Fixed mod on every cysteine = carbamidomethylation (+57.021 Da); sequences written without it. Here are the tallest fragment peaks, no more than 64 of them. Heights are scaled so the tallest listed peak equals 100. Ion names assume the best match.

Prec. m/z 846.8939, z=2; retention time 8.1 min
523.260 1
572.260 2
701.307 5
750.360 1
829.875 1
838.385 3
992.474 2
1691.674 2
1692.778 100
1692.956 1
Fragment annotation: 523.260 y4; 572.260 b5; 701.307 b6; 838.385 parent-NH3++; 992.474 y9; 1692.778 parent
ID: KQEADEPGSVEYNAR
Assignment confidence: 60%
Neutral mass: 1691.773 Da

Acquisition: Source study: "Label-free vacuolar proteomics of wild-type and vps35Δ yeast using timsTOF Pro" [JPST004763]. The specimen is from Saccharomyces cerevisiae. Enzyme: trypsin. Instrument | timsTOF Pro.